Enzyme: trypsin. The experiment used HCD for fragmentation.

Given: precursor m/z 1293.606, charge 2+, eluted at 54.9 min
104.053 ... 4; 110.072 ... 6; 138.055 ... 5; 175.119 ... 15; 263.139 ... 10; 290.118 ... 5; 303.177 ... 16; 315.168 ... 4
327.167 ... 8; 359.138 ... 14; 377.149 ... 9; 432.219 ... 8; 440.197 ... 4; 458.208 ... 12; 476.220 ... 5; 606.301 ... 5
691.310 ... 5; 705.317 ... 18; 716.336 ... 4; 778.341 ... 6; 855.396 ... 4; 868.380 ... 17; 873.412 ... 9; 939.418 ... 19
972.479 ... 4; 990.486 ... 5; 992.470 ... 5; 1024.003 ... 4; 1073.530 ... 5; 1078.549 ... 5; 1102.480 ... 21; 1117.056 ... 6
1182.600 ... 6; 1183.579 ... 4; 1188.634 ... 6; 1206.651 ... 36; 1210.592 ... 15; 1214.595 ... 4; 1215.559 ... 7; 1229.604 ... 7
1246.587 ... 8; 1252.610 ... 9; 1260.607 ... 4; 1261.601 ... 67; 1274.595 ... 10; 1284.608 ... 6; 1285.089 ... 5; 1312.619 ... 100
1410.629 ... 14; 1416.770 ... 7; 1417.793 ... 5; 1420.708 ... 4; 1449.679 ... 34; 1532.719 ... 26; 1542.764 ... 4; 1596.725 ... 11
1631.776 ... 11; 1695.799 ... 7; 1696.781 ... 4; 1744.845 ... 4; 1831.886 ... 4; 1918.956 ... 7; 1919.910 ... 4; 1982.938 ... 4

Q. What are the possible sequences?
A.
1) SAMSVQSSLVM[Oxidation]HPIYAYGSEEQR | 0.99

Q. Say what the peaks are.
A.
y1 175.119
y2 303.177
y3 432.219
y6 705.317
y7 868.380
y8 939.418
y9 1102.480
y10 1215.559
y11 1312.619
y12 1449.679
y13 1596.725
y14 1695.799
y17 1982.938
b3 290.118
b4 377.149
b5 476.220
b7 691.310
b8 778.341
b10 990.486
b12 1274.595
y12-H2O^2 716.336
y13-CH4SO 1532.719
y14-CH4SO 1631.776
b4-H2O 359.138
b5-H2O 458.208
b9-H2O 873.412
b10-H2O 972.479
b11-CH4SO 1073.530
b12-CH4SO 1210.592
a12 1246.587
prec-CH4SO^2 1261.601
prec-H2O^2 1284.608
prec-NH3^2 1285.089
internal SVQ 315.168
imm M 104.053
imm H 110.072